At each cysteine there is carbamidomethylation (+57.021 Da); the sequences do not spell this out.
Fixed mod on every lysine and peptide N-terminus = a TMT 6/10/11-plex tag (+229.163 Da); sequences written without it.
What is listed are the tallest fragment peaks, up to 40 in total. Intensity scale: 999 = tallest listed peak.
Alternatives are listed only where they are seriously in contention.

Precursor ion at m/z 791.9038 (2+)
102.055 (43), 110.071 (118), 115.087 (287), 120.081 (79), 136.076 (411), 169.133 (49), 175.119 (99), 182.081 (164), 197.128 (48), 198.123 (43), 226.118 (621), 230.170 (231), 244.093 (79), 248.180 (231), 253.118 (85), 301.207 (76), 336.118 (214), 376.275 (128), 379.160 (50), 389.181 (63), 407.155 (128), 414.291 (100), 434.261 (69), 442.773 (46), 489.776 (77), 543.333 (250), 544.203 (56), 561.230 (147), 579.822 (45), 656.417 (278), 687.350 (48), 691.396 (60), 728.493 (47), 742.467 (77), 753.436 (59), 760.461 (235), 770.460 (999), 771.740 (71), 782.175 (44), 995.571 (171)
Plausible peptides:
#1 AIELNPQYGDAY [high]
Modified residues: only the fixed ones
Formula: C69[13C]4H108N15[15N]O23
Precursor mass error: +3.3 ppm
Intensity explained: 69%
Bonds covered: 8 of 11
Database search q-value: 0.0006
Protein: Tetratricopeptide repeat protein (DQK91_09365, A0A6P1ZHP8)
Protein positions: 263-274
Precursor neutral mass: 1581.793 Da
What each peak is:
102.055: Imm-E
136.076: Imm-Y
182.081: y1
198.123: PQ-CO internal
226.118: PQ internal
230.170: whole tag
244.093: GDA internal
253.118: y2
301.207: b1
336.118: YGD internal
389.181: PQY internal
407.155: y4-H2O
414.291: b2
543.333: b3
561.230: PQYGD internal
656.417: b4
742.467: a5
753.436: b5-NH3
770.460: b5
995.571: b7

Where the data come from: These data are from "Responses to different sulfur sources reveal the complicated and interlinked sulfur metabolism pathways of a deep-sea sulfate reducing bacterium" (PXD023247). The sample comes from Oceanidesulfovibrio marinus. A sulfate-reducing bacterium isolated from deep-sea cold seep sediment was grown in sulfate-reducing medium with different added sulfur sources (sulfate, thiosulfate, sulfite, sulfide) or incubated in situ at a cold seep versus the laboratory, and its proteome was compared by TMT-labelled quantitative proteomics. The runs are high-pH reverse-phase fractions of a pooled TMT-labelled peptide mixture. Sample conditions: run type: fraction series; strain: CS1; material: cells. Digestion enzyme: trypsin. Mass spectrometer Q Exactive Plus, fragmentation HCD.